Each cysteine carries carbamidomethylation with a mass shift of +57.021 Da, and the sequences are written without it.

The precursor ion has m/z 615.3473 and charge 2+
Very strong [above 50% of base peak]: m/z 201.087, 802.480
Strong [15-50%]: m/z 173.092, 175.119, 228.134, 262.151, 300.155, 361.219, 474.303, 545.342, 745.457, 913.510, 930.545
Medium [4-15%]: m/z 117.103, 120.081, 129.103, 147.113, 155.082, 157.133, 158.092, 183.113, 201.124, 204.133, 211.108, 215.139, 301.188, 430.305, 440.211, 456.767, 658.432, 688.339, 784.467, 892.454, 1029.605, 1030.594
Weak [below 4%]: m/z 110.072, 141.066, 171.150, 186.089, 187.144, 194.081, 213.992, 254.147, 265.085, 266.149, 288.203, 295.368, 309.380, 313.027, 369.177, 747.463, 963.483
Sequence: AEVQGSLALVSR
ID confidence: firm
Modifications: none | Error: +2.0 ppm | Share of listed intensity explained: 76% | Bonds covered: 10 of 11 | From protein: Ras association domain-containing protein 7 (RASSF7, Q02833) | Location: 253-264 | Precursor neutral mass: 1228.680 Da | Order not fixed by the main ion series: A1-E2
Peak identities:
175.119: y1
262.151: y2
361.219: y3
474.303: y4
545.342: y5
658.432: y6
745.457: y7
802.480: y8
930.545: y9
1029.605: y10
201.087: b2
300.155: b3
158.092: y1-NH3
784.467: y8-H2O
913.510: y9-NH3
456.767: y9-H2O(2+)
173.092: a2
183.113: int(SL-H2O)
186.089: int(QG)
201.124: int(SL)
228.134: int(VQ)

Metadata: The biological material was derived from Homo sapiens. MS/MS fragmentation: HCD.